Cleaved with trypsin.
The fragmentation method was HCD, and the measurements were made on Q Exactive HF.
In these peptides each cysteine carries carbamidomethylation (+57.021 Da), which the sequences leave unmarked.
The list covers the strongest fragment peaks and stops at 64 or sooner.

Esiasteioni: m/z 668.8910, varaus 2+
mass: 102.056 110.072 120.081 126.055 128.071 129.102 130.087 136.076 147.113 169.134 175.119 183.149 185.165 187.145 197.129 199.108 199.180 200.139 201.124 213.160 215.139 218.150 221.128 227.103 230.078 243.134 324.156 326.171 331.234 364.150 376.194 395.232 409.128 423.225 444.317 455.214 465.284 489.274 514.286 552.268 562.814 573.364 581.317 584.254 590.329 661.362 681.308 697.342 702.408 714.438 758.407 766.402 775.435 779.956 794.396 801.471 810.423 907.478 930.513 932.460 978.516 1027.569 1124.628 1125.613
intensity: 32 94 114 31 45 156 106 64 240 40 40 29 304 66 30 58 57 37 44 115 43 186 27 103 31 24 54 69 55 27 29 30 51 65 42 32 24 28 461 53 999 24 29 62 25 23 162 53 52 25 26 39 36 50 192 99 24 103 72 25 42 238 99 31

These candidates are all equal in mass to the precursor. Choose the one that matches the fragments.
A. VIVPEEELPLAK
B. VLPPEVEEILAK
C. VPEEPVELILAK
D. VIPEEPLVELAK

Option B, VLPPEVEEILAK. b and y ions with a match: 6 for A, 13 for B, 8 for C and 8 for D.

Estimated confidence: confident
Fragment matches:
m/z 102.056: immonium E
m/z 129.102: y1-H2O
m/z 130.087: y1-NH3
m/z 147.113: y1
m/z 185.165: a2
m/z 199.108: internal-PE-CO
m/z 200.139: y2-H2O
m/z 201.124: y2-NH3
m/z 213.160: b2
m/z 215.139: internal-EI-CO
m/z 218.150: y2
m/z 227.103: internal-PE
m/z 243.134: internal-EI
m/z 324.156: internal-PPE
m/z 326.171: internal-PEV
m/z 331.234: y3
m/z 423.225: internal-PPEV
m/z 444.317: y4
m/z 455.214: internal-PEVE
m/z 514.286: y9++
m/z 552.268: internal-PPEVE
m/z 562.814: y10++
m/z 573.364: y5
m/z 584.254: internal-PEVEE
m/z 681.308: internal-PPEVEE
m/z 697.342: internal-PEVEEI
m/z 702.408: y6
m/z 801.471: y7
m/z 930.513: y8
m/z 1027.569: y9
m/z 1124.628: y10